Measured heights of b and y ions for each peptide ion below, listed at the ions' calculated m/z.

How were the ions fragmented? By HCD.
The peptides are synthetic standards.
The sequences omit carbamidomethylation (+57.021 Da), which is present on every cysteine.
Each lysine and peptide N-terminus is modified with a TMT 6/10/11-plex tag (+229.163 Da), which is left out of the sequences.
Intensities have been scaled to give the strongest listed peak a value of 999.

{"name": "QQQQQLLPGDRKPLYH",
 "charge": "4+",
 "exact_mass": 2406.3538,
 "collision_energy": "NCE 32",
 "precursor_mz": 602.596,
 "productMz": [156.077, 319.140, 358.229, 437.917, 486.287, 521.822, 579.335, 607.846, 614.346, 656.372, 712.914, 742.405, 751.435, 769.456, 833.486, 870.463, 897.515, 983.547],
 "intensity": [60, 20, 90, 120, 150, 60, 40, 20, 160, 999, 320, 80, 50, 250, 140, 110, 50, 60],
 "label": ["y(1)", "y(2)", "b(1)", "y(9)^3", "b(2)", "y(6)^2", "y(7)^2", "y(8)^2", "b(3)", "y(9)^2", "y(10)^2", "b(4)", "b(15)^3", "y(11)^2", "y(12)^2", "b(5)", "y(13)^2", "b(6)"]}

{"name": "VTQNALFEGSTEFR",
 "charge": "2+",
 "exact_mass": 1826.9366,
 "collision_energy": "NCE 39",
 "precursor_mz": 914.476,
 "productMz": [175.119, 322.187, 329.239, 430.286, 451.230, 552.278, 558.345, 639.310, 672.388, 696.331, 743.425, 825.374, 856.509, 972.442, 1003.577, 1085.526, 1132.620, 1156.563, 1189.641, 1270.606, 1398.665, 1499.713],
 "intensity": [609, 999, 979, 390, 80, 90, 300, 70, 519, 599, 699, 110, 460, 210, 150, 150, 120, 160, 50, 150, 60, 230],
 "label": ["y(1)", "y(2)", "b(1)", "b(2)", "y(3)", "y(4)", "b(3)", "y(5)", "b(4)", "y(6)", "b(5)", "y(7)", "b(6)", "y(8)", "b(7)", "y(9)", "b(8)", "y(10)", "b(9)", "y(11)", "y(12)", "y(13)"]}

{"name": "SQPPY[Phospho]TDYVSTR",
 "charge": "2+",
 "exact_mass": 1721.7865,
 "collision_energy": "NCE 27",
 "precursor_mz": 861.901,
 "productMz": [175.119, 276.167, 317.202, 363.199, 445.261, 462.267, 542.314, 625.330, 639.774, 740.357, 841.405, 882.396, 1098.471, 1261.534, 1278.540, 1360.602],
 "intensity": [60, 30, 160, 110, 999, 30, 20, 320, 40, 10, 20, 10, 150, 30, 420, 30],
 "label": ["y(1)", "y(2)", "b(1)", "y(3)", "b(2)", "y(4)", "b(3)", "y(5)", "y(10)^2", "y(6)", "y(7)", "b(5)", "b(7)", "b(8)", "y(10)", "b(9)"]}